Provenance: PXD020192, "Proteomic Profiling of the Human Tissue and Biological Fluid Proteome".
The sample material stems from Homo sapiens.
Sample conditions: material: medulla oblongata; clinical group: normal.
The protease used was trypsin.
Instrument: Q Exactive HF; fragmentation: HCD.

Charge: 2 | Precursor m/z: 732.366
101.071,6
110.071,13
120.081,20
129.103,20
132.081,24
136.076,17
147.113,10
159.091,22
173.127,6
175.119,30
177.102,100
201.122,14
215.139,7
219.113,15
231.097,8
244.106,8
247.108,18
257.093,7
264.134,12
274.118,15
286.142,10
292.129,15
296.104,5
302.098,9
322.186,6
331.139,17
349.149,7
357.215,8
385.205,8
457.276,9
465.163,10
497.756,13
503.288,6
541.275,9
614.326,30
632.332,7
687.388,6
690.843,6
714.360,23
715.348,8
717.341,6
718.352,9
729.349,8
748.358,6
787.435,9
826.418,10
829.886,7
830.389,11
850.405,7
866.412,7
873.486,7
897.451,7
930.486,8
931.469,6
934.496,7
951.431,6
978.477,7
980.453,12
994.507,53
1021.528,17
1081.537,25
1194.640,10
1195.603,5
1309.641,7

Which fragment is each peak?
175.119: y1
614.326: y6
729.349: y7
866.412: y8
980.453: y9
286.142: b3
385.205: b4
850.405: b8
718.352: b7-NH3
357.215: a4
110.071: imm(H)

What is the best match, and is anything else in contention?
1. IGDVVNHDPAVGDR	secure

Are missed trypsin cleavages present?
Zero.